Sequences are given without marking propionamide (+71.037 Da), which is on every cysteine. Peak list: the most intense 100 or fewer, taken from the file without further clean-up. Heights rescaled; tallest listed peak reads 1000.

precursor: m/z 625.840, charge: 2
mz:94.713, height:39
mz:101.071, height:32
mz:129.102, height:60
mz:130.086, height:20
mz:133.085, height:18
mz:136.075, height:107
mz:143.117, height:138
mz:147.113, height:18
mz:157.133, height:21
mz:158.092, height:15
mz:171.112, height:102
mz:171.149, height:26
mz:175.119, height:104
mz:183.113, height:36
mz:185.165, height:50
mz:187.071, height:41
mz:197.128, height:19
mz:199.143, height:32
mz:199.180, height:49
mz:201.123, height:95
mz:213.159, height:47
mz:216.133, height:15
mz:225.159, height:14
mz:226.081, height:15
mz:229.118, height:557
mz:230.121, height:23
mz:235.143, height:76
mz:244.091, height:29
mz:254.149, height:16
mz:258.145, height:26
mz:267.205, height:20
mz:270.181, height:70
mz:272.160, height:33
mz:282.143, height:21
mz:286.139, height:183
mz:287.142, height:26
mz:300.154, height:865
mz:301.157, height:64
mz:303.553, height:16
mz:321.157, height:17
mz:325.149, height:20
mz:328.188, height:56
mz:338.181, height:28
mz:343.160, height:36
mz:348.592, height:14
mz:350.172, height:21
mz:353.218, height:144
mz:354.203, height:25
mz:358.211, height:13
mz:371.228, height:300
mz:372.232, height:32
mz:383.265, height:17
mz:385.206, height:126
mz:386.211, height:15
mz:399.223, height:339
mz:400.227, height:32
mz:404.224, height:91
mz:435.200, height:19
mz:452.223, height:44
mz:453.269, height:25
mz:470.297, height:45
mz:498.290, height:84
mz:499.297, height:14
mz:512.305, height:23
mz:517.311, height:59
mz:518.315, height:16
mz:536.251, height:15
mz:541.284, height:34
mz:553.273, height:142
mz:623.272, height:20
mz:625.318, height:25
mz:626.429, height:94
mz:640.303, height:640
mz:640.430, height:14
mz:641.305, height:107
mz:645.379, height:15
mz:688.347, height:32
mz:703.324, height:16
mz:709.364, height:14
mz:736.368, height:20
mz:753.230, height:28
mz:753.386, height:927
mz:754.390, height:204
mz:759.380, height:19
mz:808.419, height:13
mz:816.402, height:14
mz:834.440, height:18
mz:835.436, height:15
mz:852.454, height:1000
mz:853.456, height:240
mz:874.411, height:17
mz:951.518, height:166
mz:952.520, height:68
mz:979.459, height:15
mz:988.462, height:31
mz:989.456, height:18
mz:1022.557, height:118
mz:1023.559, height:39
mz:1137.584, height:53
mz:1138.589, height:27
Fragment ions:
136.08,imm. Y
143.12,int(AV-CO)
158.09,y_1-NH3
171.11,int(AV)
171.15,int(VV-CO)
175.12,y_1
185.17,int(VI-CO)
187.07,int(DA)
199.14,int(VV)
201.12,a_2
213.16,int(VI)
229.12,b_2
230.12,b_2 isotope
270.18,int(AVV)
272.16,a_3
282.14,b_3-H2O
286.14,int(DAV)
287.14,int(DAV) isotope
300.15,b_3
301.16,b_3 isotope
321.16,y_2-NH3
338.18,y_2
371.23,a_4
372.23,a_4 isotope
383.27,int(AVVI)
385.21,int(DAVV)
386.21,int(DAVV) isotope
399.22,b_4
400.23,b_4 isotope
435.20,y_3-NH3
452.22,y_3
470.30,a_5
498.29,b_5
499.30,b_5 isotope
553.27,y_4
623.27,y_5-NH3
640.30,y_5
641.31,y_5 isotope
753.39,y_6
754.39,y_6 isotope
834.44,y_7-H2O
835.44,y_7-H2O isotope
852.45,y_7
853.46,y_7 isotope
951.52,y_8
952.52,y_8 isotope
1022.56,y_9
1023.56,y_9 isotope
1137.58,y_10
1138.59,y_10 isotope
Sequences that fit: {"LDAVVISTNYR": "99%"}
Molecular formula: C55H91N15O18; Explained intensity: 83%; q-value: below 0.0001; Protein match: Arylacetamide deacetylase (AADAC, Q0P5B7); Residues: 136-146; Taxon: Bos taurus; Neutral mass: 1249.665 Da; Residues the ladder does not order: none
Likely interfering peptide: SKAEAESLYQSKYEELQITAGR (4+), giving b_2 216.13, y_4 404.22, y_5 517.31, b_7 703.32, b_8 816.40

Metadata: Sample organism: Bos taurus. Sample conditions: strain: German Holstein; material: kidney cortex and medulla; medium: total mixed ration, 15% crude protein. Enzyme used for proteolysis: trypsin. Instrument for these spectra: Q Exactive HF.